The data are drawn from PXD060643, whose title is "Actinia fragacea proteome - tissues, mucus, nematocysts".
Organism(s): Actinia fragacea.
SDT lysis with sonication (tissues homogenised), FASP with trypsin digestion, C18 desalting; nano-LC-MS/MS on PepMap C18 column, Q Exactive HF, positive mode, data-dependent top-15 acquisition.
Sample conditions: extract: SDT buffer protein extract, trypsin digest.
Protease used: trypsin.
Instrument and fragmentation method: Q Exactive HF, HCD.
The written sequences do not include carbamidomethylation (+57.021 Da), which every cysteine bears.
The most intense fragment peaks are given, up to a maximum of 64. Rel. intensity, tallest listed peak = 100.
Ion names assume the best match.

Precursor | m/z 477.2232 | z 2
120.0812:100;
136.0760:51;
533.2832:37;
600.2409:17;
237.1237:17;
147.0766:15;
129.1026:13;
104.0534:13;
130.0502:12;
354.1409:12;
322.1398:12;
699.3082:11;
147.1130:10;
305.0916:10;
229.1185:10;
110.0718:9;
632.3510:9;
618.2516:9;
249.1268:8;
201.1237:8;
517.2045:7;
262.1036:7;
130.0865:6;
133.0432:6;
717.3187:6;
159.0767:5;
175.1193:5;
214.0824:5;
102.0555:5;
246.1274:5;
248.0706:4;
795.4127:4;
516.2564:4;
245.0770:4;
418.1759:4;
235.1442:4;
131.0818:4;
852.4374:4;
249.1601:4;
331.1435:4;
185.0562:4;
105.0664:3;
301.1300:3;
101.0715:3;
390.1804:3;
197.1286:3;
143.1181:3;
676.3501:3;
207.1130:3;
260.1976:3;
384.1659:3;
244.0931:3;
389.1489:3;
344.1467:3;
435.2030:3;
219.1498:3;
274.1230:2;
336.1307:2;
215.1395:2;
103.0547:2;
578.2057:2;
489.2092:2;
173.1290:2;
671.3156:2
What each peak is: 110.0718 [immonium H], 120.0812 [immonium F], 136.0760 [immonium Y], 173.1290 [int TV-28], 201.1237 [int TV], 237.1237 [y2], 301.1300 [int HY], 336.1307 [b3-18], 354.1409 [b3], 489.2092 [a4], 517.2045 [b4], 600.2409 [b5-18], 618.2516 [b5], 699.3082 [b6-18], 717.3187 [b6]
Peptide call: TDHYTVFA
Confidence: 0.95
Mods: none
Molecular formula: C44H60N10O14
Monoisotopic mass: 952.4290 Da
Error: +2.9 ppm
Matched intensity: 47%
Bonds covered: 4 of 7
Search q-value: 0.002
Neutral mass: 952.432 Da
Termini: one end was not made by the enzyme